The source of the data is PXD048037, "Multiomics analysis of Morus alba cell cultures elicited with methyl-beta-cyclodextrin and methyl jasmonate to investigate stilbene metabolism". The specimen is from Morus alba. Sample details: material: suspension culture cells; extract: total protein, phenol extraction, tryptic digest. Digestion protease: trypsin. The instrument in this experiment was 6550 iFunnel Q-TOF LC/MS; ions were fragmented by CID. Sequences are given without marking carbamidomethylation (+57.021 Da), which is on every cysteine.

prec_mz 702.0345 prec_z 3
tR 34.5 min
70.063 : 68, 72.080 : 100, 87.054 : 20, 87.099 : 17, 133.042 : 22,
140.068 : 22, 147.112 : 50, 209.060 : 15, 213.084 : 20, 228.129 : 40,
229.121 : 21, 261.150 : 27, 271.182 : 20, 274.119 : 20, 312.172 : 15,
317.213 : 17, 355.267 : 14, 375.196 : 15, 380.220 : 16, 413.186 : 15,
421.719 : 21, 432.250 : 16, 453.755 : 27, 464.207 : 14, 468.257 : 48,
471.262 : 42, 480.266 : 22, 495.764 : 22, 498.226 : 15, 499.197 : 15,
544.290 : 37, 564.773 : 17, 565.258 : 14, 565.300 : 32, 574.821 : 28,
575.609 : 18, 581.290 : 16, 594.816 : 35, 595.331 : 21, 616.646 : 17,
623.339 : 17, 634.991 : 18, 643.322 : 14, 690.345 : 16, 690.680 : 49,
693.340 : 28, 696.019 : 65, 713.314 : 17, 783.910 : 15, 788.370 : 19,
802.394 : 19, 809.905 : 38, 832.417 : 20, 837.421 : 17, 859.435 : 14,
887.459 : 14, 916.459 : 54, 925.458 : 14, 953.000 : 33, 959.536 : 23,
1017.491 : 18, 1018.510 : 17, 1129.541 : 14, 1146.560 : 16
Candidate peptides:
1. RVPDPPPTVQTGGGNQADGLK [0.99]
Monoisotopic mass: 2103.0709 Da
Precursor mass error: +5.1 ppm
Intensity explained: 48%
Bond coverage: 10 of 20
Precursor neutral mass: 2103.082 Da
Order taken from the database: R1-D4, P6-V9, G14-A17, G19-L20
Annotated peaks: 147.11: y1+, 317.21: y3+, 432.25: y4+, 802.39: y8+, 859.44: y9+, 916.46: y10+, 1017.49: y11+, 468.26: b4+, 565.30: b5+, 959.54: b9+, 480.27: b9++, 544.29: b10++, 594.82: b11++, 623.34: b12++, 564.77: y12-NH3++, 809.91: y17-H2O++, 471.26: b9-H2O++, 643.32: b13-NH3++, 696.02: p-H2O+++, 70.06: immonium P, 72.08: immonium V, 87.05: immonium N